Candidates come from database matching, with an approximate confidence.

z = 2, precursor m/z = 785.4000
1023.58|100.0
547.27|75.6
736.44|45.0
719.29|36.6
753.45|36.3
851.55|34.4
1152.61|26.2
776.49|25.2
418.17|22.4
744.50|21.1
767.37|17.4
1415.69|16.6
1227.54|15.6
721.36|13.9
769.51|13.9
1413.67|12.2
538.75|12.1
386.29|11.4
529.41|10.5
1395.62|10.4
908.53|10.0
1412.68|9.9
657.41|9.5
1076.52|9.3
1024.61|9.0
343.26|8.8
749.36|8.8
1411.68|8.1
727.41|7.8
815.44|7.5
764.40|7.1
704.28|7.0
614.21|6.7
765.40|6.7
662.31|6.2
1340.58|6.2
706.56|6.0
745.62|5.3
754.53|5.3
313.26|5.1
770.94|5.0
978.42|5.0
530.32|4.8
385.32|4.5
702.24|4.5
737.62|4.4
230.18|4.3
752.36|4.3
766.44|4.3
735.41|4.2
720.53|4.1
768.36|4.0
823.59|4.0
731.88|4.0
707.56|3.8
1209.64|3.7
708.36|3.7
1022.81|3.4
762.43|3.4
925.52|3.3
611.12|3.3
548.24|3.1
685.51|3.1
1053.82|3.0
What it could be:
  [TMT6plex]-IC[Trioxidation]K[TMT6plex]GDEGGER | 90%
Modified residues: a TMT 6/10/11-plex tag on the N-terminus, trioxidation on C2 and a TMT 6/10/11-plex tag on K3
Chemical formula: C57[13C]8H110N16[15N]2O24S
Monoisotopic mass: 1568.7870 Da
Intensity explained: 53%
Cleavages seen: 8 of 9
Precursor neutral mass: 1568.785 Da
Residues the ladder does not order: G8-E9
Peak identities: b1+ = 343.26, y4+ = 418.17, y8++ = 538.75, y5+ = 547.27, y5+ isotope = 548.24, y9++ = 614.21, y6+ = 662.31, y7-NH3+ = 702.24, y7+ = 719.29, p-H2O++ = 776.49, a3+ = 823.59, b3+ = 851.55, b4+ = 908.53, b5+ = 1023.58, b5+ isotope = 1024.61, y8+ = 1076.52, b6+ = 1152.61, b7+ = 1209.64, y9+ = 1227.54, b9+ = 1395.62

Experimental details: The material is from Homo sapiens. Conditions of this sample: fraction: 18. Enzymatic digestion was performed using trypsin. The mass spectrometer used was Orbitrap Fusion Lumos, with CID as the fragmentation method. Fragment m/z values are accurate only to about 0.5.